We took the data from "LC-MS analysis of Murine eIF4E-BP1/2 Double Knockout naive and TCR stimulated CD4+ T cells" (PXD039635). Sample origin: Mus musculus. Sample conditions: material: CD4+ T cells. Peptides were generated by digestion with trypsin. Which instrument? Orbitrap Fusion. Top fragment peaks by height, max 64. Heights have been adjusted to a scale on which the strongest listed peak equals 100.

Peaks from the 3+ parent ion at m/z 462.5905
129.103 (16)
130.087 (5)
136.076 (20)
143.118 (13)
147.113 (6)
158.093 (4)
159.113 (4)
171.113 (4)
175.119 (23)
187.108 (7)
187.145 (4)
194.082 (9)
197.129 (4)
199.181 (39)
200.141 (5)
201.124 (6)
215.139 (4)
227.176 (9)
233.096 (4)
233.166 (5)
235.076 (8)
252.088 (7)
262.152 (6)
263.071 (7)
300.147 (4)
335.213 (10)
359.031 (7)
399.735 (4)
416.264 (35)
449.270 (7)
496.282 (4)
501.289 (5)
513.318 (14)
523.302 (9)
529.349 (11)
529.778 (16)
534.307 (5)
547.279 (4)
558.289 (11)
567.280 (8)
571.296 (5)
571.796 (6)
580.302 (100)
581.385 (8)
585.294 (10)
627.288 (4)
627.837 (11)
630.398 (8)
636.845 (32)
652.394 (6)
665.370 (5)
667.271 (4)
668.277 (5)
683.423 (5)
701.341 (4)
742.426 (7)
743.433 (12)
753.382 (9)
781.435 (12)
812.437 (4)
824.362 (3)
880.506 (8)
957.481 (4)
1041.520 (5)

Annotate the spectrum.
  175.119 y1 +R
  416.264 y3 +QL
  513.318 y4 +P
  335.213 y5^2 +R
  399.735 y6^2 +E
  449.270 y7^2 +V
  529.778 y8^2 +C(+58.01)
  580.302 y9^2 +T
  636.845 y10^2 +L
  227.176 b2 +LL
  158.093 y1-NH3
  652.394 y5-NH3
  781.435 y6-NH3
  880.506 y7-NH3
  1041.520 y8-NH3
  571.296 y9-H2O^2
  627.837 y10-H2O^2
  199.181 a2
  187.145 int. LT-CO
  197.129 int. LT-H2O
  215.139 int. LT
  235.076 int. TC(+58.01)-CO
  263.071 int. TC(+58.01)
  571.796 y9-H2O^2 iso1

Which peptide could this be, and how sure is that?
{"LLTC(+58.01)VERPQLR": "99%"}

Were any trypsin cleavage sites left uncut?
Missed cleavages: none.

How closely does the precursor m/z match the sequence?
The expected m/z is 462.5905, making the error 0.0 ppm.

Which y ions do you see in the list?
y1, y3, y4, y5, y6, y7, y8, y9 and y10.